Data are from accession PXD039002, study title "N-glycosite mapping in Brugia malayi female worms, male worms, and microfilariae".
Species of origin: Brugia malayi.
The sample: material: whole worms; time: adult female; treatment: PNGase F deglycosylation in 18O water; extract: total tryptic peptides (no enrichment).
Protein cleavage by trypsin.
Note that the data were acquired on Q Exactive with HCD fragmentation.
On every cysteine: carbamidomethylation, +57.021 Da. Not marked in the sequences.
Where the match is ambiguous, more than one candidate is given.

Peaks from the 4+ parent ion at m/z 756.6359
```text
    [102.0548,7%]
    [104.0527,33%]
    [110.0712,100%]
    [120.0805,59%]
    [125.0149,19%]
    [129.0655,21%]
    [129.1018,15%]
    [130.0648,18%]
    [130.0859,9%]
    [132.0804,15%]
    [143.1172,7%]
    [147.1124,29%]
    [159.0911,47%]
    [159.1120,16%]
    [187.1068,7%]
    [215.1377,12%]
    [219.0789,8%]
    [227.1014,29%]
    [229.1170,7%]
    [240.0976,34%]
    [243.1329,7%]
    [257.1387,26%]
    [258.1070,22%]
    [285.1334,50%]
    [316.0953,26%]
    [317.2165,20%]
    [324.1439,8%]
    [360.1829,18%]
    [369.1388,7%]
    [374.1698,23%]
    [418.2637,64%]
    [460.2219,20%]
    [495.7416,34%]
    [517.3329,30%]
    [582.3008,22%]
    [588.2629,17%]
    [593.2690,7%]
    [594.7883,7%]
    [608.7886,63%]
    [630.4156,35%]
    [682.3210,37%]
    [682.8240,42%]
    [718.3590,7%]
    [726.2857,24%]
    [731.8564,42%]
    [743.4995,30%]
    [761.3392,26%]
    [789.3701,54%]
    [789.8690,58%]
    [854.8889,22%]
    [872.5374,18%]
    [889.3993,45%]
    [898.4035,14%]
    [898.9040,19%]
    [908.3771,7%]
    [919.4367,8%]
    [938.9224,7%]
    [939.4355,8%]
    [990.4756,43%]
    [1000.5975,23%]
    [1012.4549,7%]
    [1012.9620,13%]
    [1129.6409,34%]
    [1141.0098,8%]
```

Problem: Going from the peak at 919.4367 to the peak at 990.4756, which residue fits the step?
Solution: Gap 71.0389: alanine (A), residue mass 71.0371.

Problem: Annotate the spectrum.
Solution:
* 102.0548 = Imm-E
* 104.0527 = Imm-M
* 110.0712 = Imm-H
* 120.0805 = Imm-F
* 129.1018 = y1-H2O
* 130.0859 = y1-NH3
* 147.1124 = y1
* 159.1120 = y3^2
* 187.1068 = int SV
* 215.1377 = int EI-CO
* 219.0789 = int MS
* 227.1014 = int PE
* 229.1170 = int VE
* 240.0976 = int EQ-H2O
* 243.1329 = int EI
* 257.1387 = a2
* 258.1070 = int EQ
* 285.1334 = b2
* 317.2165 = y3
* 360.1829 = b6^2
* 374.1698 = int PEF
* 418.2637 = y4
* 460.2219 = b8^2
* 495.7416 = b9^2
* 517.3329 = y5
* 582.3008 = b5
* 588.2629 = int PEFVD
* 608.7886 = b11^2
* 630.4156 = y6
* 682.3210 = b12^2
* 682.8240 = b12^2+i
* 731.8564 = b13^2
* 743.4995 = y7
* 789.3701 = b14^2
* 789.8690 = b14^2+i
* 854.8889 = b15^2
* 872.5374 = y8
* 889.3993 = b16-H2O^2
* 898.4035 = b16^2
* 898.9040 = b16^2+i
* 919.4367 = b8
* 990.4756 = b9
* 1000.5975 = y9
* 1012.4549 = b18^2
* 1012.9620 = b18^2+i
* 1129.6409 = y10
* 1141.0098 = b20^2

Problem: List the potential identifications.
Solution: HFSPIHAEAPEFVDMSVEQEILVTGIK 99%

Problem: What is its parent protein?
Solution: ATP synthase subunit beta (bma-atp-2, A0A0H5SQ34), residues 182 to 208.

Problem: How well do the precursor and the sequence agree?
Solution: By calculation the m/z is 756.6350, which means an error of +1.2 ppm.